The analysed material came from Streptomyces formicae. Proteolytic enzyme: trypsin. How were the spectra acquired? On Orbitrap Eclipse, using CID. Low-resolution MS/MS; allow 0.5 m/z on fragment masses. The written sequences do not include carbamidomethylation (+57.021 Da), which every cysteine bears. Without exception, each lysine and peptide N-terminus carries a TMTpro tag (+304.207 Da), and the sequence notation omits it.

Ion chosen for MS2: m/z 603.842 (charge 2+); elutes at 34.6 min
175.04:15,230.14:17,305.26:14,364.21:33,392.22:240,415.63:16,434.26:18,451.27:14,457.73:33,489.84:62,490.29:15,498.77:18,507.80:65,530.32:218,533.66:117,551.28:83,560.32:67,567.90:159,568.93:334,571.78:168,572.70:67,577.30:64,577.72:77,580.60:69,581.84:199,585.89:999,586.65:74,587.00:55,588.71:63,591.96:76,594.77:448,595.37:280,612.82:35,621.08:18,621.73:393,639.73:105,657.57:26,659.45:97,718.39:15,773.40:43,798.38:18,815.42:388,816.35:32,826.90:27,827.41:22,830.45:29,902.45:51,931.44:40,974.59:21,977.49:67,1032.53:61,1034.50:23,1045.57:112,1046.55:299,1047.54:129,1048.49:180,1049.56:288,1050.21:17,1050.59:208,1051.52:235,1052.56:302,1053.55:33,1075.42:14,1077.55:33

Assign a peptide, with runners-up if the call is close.
1) SPAVNGTTR - 0.99

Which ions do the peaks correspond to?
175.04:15 ?,230.14:17 ?,305.26:14 ?,364.21:33 a1+,392.22:240 b1+,415.63:16 ?,434.26:18 ?,451.27:14 ?,457.73:33 ?,489.84:62 ?,490.29:15 ?,498.77:18 ?,507.80:65 ?,530.32:218 y5-H2O+,533.66:117 ?,551.28:83 ?,560.32:67 b3+,567.90:159 ?,568.93:334 ?,571.78:168 ?,572.70:67 ?,577.30:64 ?,577.72:77 ?,580.60:69 ?,581.84:199 ?,585.89:999 ?,586.65:74 ?,587.00:55 ?,588.71:63 ?,591.96:76 ?,594.77:448 prec-H2O++,595.37:280 ?,612.82:35 ?,621.08:18 ?,621.73:393 ?,639.73:105 ?,657.57:26 ?,659.45:97 b4+,718.39:15 ?,773.40:43 b5+,798.38:18 ?,815.42:388 y8+,816.35:32 y8+ 13C,826.90:27 ?,827.41:22 ?,830.45:29 b6+,902.45:51 ?,931.44:40 b7+,974.59:21 ?,977.49:67 ?,1032.53:61 b8+,1034.50:23 ?,1045.57:112 ?,1046.55:299 ?,1047.54:129 ?,1048.49:180 ?,1049.56:288 ?,1050.21:17 ?,1050.59:208 ?,1051.52:235 ?,1052.56:302 ?,1053.55:33 ?,1075.42:14 ?,1077.55:33 ?